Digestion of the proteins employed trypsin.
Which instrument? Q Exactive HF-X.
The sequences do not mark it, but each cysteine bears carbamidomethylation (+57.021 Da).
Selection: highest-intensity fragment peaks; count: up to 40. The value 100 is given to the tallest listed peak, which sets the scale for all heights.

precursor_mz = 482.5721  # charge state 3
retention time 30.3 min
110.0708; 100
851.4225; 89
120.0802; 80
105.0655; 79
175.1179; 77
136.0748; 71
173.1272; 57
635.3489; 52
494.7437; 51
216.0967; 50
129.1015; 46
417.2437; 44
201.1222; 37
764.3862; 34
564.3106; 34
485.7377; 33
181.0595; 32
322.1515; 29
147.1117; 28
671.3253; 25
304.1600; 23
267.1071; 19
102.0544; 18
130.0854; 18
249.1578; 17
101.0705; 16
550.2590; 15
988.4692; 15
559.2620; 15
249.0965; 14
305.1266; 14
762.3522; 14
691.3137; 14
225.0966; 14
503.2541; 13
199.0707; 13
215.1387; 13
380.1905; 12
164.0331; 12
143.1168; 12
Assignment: SQLEHSEAFIER
Estimated probability: 0.99
Other contenders: none in contention
Chemical formula: C62H96N18O22 | Theoretical neutral mass: 1444.6947 Da | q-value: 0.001 | Termini: one end was not made by the enzyme | Order not fixed by the main ion series: S1-Q2
Fragment assignments: imm. H (110.0708) | y7+ (851.4225) | imm. F (120.0802) | y1+ (175.1179) | y5+ (635.3489) | y8++ (494.7437) | b2+ (216.0967) | y3+ (417.2437) | y6+ (764.3862) | y4+ (564.3106) | y8-H2O++ (485.7377) | y11-NH3++ (671.3253) | y2+ (304.1600) | int EH (267.1071) | imm. E (102.0544) | imm. Q (101.0705) | y9-H2O++ (550.2590) | y9++ (559.2620) | int EH-H2O (249.0965) | int HS (225.0966) | b2-NH3+ (199.0707) | int LEH (380.1905)